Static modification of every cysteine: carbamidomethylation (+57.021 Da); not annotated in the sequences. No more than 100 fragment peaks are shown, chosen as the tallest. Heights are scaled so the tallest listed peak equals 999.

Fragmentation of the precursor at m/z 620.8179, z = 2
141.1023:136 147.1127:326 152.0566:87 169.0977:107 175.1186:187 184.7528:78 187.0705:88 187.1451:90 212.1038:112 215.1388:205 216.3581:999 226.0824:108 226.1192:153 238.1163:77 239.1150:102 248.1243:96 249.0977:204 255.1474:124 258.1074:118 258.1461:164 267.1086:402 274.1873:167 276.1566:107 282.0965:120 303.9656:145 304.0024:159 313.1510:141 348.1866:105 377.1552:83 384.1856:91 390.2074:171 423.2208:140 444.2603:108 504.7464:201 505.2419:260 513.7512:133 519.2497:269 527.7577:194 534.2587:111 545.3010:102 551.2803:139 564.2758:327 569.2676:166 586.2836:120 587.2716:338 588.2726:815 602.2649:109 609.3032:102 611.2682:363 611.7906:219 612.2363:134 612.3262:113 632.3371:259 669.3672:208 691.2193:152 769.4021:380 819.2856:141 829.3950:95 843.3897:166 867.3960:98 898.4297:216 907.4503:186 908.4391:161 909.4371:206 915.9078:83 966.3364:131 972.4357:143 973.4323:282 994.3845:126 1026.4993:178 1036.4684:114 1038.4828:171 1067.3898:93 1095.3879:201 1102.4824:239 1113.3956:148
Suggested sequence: LTQEHIESQR
Confidence: very high
Monoisotopic mass: 1239.6208 Da
Precursor mass error: +0.4 ppm
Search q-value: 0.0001
Protein's organism: Bos taurus
Measured neutral mass: 1239.621 Da
Assigned peaks: 175.12 -> y1 | 187.15 -> a2 | 215.14 -> b2 | 390.21 -> y3 | 504.75 -> y8-H2O++ | 505.24 -> y8-NH3++ | 513.75 -> y8++ | 519.25 -> y4 | 564.28 -> y9++ | 609.30 -> b5 | 632.34 -> y5 | 769.40 -> y6 | 898.43 -> y7 | 1026.50 -> y8

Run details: In terms of species, the sample is from Bos taurus. Sample conditions: material: testes parenchyma. Proteolysis was carried out with trypsin. Instrument: Q Exactive; fragmentation: HCD.